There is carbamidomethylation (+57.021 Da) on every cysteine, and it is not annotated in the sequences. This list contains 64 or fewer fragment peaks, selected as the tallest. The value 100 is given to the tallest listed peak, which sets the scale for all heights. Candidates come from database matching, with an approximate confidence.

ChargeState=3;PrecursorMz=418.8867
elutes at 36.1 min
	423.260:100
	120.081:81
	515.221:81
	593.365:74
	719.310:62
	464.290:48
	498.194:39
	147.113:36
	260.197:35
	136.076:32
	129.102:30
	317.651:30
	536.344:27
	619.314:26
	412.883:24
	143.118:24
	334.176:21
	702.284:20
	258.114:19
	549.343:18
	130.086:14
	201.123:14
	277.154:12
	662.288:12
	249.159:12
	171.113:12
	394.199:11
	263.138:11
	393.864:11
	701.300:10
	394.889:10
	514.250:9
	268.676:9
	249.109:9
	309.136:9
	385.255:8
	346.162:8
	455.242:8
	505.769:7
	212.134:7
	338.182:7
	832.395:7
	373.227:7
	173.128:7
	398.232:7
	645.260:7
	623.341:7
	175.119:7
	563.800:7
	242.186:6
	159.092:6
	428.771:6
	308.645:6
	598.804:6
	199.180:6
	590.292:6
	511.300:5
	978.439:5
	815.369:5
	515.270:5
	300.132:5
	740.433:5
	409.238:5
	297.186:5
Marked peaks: y(1) +K 147.113, y(2) +L 260.197, y(3) +Y 423.260, y(3)²⁺ 212.134, y(4) +I 536.344, y(4)²⁺ 268.676, y(5) +G 593.365, y(5)²⁺ 297.186, y(6) +F 740.433, y(9)²⁺ +RDD 563.800, b(4) 515.221, b(4)²⁺ 258.114, b(5) +F 662.288, b(6) +G 719.310, b(7) +I 832.395, y(1)-H2O 129.102, y(1)-NH3 130.086, y(2)-H2O 242.186, b(4)-NH3 498.194, b(4)-H2O²⁺ 249.109, b(5)-NH3 645.260, b(6)-H2O 701.300, b(6)-NH3 702.284, b(7)-NH3 815.369, b(8)-NH3 978.439, precursor-H2O³⁺ 412.883, int GI-CO 143.118, int GI 171.113, int IY-CO 249.159, int IY 277.154, int GIY 334.176, immonium F 120.081, immonium Y 136.076
Match: QRDDFGIYLK
How sure: very high
PTMs: none | Chemical formula: C57H87N15O17 | Error: -1.7 ppm | Intensity explained: 72% | Bond coverage: 7 of 9 | Neutral mass: 1253.638 Da

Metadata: Recorded for this sample: run type: standard. The fragmentation method was HCD. These are synthetic peptides, not a digest.